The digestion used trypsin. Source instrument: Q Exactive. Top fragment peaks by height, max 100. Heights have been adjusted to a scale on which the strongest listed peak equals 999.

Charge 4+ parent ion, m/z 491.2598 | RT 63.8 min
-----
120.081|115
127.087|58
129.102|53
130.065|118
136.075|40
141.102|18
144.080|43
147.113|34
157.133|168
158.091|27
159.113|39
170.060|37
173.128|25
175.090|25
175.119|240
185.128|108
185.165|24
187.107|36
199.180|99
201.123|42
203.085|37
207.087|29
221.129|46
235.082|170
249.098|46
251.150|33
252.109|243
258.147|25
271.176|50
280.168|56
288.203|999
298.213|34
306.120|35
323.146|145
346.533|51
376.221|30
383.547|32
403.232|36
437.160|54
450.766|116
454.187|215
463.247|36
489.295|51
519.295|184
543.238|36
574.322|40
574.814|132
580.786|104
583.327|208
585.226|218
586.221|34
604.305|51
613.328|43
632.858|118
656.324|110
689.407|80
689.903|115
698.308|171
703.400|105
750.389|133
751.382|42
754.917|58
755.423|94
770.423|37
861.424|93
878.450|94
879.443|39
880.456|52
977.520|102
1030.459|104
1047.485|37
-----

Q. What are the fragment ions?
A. 158.091 [y1-NH3], 175.090 [internal AM-CO], 175.119 [y1], 203.085 [internal AM], 235.082 [b2-NH3], 251.150 [internal HL], 252.109 [b2], 271.176 [y2-NH3], 280.168 [y4²⁺], 288.203 [y2], 306.120 [b3-NH3], 323.146 [b3], 346.533 [y8³⁺], 403.232 [y3], 437.160 [b4-NH3], 450.766 [y7²⁺], 454.187 [b4], 519.295 [y8²⁺], 574.322 [y9-H2O²⁺], 574.814 [y9-NH3²⁺], 583.327 [y9²⁺], 585.226 [b5], 586.221 [b5 M+1], 632.858 [y10²⁺], 689.407 [y11²⁺], 689.903 [y11²⁺ M+1], 698.308 [b6], 754.917 [y12²⁺], 755.423 [y12²⁺ M+1]

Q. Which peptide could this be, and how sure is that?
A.
1) NHAMMLVQHLLDRDLR (almost certain, 99%)